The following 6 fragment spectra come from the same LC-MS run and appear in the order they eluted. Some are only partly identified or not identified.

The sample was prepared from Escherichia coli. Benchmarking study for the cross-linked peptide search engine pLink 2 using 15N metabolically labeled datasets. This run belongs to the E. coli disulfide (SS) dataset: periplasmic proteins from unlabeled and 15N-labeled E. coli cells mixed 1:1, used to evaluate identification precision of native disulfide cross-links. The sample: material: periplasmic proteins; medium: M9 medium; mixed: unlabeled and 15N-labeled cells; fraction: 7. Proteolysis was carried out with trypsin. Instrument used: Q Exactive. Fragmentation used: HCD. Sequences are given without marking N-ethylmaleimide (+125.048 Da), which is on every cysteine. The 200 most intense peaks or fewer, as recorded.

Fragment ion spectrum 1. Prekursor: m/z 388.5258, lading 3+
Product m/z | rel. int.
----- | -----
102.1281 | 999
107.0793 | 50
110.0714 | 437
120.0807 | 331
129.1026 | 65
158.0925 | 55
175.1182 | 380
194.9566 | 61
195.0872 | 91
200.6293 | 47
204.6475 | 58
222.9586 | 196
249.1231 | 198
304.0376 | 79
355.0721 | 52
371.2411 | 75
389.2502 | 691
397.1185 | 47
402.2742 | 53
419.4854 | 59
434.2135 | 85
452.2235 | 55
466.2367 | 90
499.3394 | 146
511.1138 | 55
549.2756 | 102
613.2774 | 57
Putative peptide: HGAVSVM[+15.9949]QYR - very high
Interpreted peaks: 175.12 = y_1 | 466.24 = y_3 | 613.28 = y_4 | 195.09 = b_2 | 452.22 = b_5 | 158.09 = y_1-NH3 | 549.28 = y_4-CH4SO | 434.21 = b_5-H2O | 110.07 = Imm-H

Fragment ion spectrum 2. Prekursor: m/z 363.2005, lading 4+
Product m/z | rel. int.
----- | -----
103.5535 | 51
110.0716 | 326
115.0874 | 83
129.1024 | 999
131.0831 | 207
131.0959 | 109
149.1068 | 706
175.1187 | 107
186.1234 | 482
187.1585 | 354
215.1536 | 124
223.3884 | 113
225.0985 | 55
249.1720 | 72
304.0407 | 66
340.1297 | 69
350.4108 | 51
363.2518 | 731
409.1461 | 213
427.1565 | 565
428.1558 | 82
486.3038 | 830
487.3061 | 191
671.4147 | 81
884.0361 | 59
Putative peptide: HSDSPLAAGKPLTR - high
Interpreted peaks: 175.12 = y_1 | 486.30 = y_4 | 671.41 = y_6 | 225.10 = b_2 | 427.16 = b_4 | 186.12 = y_3-H2O++ | 409.15 = b_4-H2O | 110.07 = Imm-H | 428.16 = b_4 iso1 | 487.31 = y_4 iso1

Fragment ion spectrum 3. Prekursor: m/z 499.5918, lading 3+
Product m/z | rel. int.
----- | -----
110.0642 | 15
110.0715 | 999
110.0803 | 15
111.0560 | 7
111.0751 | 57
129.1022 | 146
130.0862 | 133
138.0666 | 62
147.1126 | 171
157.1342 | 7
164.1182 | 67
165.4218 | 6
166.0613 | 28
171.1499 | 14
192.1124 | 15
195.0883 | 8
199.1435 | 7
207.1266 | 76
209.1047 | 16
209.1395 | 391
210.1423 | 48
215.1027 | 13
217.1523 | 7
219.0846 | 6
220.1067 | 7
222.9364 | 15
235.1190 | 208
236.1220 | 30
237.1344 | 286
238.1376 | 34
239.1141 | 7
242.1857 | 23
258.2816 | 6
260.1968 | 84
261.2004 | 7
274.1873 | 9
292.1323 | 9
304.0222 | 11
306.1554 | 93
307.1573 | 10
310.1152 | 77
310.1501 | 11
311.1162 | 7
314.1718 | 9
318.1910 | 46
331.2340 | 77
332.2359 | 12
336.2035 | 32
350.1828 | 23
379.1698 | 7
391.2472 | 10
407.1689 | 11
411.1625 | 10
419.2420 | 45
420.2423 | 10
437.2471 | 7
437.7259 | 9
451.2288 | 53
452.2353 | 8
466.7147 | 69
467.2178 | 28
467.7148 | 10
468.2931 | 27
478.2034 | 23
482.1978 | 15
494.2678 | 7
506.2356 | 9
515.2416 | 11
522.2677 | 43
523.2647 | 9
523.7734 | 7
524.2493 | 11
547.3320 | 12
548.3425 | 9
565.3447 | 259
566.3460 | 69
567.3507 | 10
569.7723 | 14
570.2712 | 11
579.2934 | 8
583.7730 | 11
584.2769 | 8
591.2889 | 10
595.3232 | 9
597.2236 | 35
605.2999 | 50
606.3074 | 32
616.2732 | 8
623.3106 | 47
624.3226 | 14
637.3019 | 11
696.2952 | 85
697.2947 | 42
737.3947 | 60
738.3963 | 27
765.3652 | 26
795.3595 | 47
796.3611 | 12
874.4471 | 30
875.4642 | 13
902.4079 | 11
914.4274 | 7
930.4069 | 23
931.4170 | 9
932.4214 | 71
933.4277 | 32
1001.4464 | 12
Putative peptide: HVVDATHGDPHALK - very high
Interpreted peaks: 147.11 = y_1 | 260.20 = y_2 | 331.23 = y_3 | 468.29 = y_4 | 565.34 = y_5 | 737.39 = y_7 | 874.45 = y_8 | 437.73 = y_8++ | 523.77 = y_10++ | 237.13 = b_2 | 336.20 = b_3 | 451.23 = b_4 | 522.27 = b_5 | 623.31 = b_6 | 932.42 = b_9 | 466.71 = b_9++ | 515.24 = b_10++ | 583.77 = b_11++ | 129.10 = y_1-H2O | 130.09 = y_1-NH3 | 242.19 = y_2-H2O | 110.06 = b_2-H2O++ | 318.19 = b_3-H2O | 605.30 = b_6-H2O | 506.24 = b_10-H2O++ | 209.14 = a_2 | 595.32 = a_6 | 171.15 = VV-CO internal | 195.09 = HG internal | 199.14 = VV internal | 209.10 = HA internal | 215.10 = VD internal | 235.12 = PH internal | 239.11 = TH internal | 306.16 = PHA internal | 310.12 = HGD internal | 310.15 = ATH internal | 314.17 = VVD internal | 407.17 = HGDP internal | 411.16 = THGD internal | 419.24 = PHAL internal | 110.07 = Imm-H | 111.08 = Imm-H iso1 | 210.14 = a_2 iso1 | 236.12 = PH internal iso1 | 238.14 = b_2 iso1 | 261.20 = y_2 iso1 | 307.16 = PHA internal iso1 | 311.12 = HGD internal iso1 | 332.24 = y_3 iso1 | 420.24 = PHAL internal iso1 | 452.24 = b_4 iso1 | 467.22 = b_9++ iso1 | 467.71 = b_9++ iso2 | 566.35 = y_5 iso1 | 567.35 = y_5 iso2 | 584.28 = b_11++ iso1 | 606.31 = b_6-H2O iso1 | 738.40 = y_7 iso1 | 933.43 = b_9 iso1

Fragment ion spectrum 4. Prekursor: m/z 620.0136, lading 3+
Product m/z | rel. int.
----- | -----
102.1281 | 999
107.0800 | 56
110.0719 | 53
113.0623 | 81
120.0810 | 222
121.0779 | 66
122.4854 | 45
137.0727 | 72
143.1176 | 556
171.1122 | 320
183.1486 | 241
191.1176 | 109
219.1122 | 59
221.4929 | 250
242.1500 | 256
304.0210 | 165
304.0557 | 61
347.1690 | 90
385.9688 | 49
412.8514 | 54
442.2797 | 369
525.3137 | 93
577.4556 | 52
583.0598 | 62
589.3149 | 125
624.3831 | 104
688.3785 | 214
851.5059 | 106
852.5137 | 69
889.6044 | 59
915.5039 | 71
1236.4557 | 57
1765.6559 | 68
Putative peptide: GIAFAPLSSVNLVM[+15.9949]PVAR - high
Interpreted peaks: 442.28 = y_4 | 589.31 = y_5 | 688.38 = y_6 | 915.50 = y_8 | 171.11 = b_2 | 242.15 = b_3 | 525.31 = y_5-CH4SO | 624.38 = y_6-CH4SO | 851.51 = y_8-CH4SO | 143.12 = a_2 | 191.12 = AF-CO internal | 219.11 = AF internal | 120.08 = Imm-F | 852.51 = y_8-CH4SO iso1

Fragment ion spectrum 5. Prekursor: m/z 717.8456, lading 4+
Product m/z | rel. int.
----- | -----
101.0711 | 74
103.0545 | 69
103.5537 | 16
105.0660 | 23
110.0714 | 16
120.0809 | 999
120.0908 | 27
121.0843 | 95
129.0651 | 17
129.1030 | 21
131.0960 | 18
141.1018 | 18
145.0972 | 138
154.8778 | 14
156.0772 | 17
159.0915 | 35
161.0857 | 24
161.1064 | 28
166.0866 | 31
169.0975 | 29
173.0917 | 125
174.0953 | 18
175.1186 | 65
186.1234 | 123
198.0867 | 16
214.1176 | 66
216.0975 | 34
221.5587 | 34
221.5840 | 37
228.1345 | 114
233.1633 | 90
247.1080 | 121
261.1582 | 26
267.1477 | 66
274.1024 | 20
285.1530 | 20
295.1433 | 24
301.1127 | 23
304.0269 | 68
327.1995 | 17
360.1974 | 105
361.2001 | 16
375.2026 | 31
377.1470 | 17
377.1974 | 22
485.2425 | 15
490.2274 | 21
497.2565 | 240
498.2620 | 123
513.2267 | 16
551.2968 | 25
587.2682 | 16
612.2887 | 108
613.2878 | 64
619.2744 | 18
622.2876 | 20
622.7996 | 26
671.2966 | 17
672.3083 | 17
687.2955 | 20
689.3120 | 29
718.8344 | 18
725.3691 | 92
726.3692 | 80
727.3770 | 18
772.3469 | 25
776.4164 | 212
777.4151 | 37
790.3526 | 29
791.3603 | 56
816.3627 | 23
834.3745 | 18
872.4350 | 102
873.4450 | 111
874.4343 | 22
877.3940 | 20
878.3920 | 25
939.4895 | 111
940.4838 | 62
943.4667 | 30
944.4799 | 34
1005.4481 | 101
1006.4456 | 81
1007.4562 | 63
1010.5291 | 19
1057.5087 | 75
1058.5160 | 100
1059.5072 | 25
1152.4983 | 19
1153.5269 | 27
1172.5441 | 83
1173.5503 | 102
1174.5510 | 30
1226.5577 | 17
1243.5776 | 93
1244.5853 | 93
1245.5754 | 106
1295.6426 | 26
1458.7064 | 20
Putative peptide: TADKDSATSQFFINVADNAFLDHGQR - very high
Interpreted peaks: 175.12 = y_1 | 360.20 = y_3 | 497.26 = y_4 | 612.29 = y_5 | 725.37 = y_6 | 872.44 = y_7 | 943.47 = y_8 | 1057.51 = y_9 | 1172.54 = y_10 | 1243.58 = y_11 | 622.29 = y_11++ | 173.09 = b_2 | 689.31 = b_7 | 790.35 = b_8 | 877.39 = b_9 | 1005.45 = b_10 | 1152.50 = b_11 | 1226.56 = y_11-NH3 | 513.23 = b_5-H2O | 671.30 = b_7-H2O | 772.35 = b_8-H2O | 145.10 = a_2 | 186.12 = NV-CO internal | 198.09 = SQ-H2O internal | 214.12 = NV internal | 216.10 = SQ internal | 228.13 = IN internal | 233.16 = FI-CO internal | 261.16 = FI internal | 267.15 = FF-CO internal | 274.10 = DSA internal | 285.15 = NVA internal | 295.14 = FF internal | 301.11 = ADN internal | 327.20 = INV internal | 375.20 = FIN internal | 101.07 = Imm-Q | 110.07 = Imm-H | 120.08 = Imm-F | 121.08 = Imm-F iso1 | 174.10 = b_2 iso1 | 361.20 = y_3 iso1 | 498.26 = y_4 iso1 | 613.29 = y_5 iso1 | 726.37 = y_6 iso1 | 727.38 = y_6 iso2 | 873.45 = y_7 iso1 | 1006.45 = b_10 iso1 | 1007.46 = b_10 iso2 | 1173.55 = y_10 iso1 | 1174.55 = y_10 iso2 | 1244.59 = y_11 iso1

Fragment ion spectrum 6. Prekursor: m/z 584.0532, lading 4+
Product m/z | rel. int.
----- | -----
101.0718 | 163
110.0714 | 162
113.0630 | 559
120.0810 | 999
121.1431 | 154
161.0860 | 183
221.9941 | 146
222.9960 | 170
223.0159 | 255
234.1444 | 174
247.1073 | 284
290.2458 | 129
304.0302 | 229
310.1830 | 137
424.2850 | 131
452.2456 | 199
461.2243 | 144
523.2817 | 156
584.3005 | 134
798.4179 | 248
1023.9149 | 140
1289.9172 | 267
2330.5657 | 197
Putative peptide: GHTLTQSQNDALVAVFQAAFSK - low
Interpreted peaks: 234.14 = y_2 | 452.25 = y_4 | 523.28 = y_5 | 798.42 = y_7 | 101.07 = Imm-Q | 110.07 = Imm-H | 120.08 = Imm-F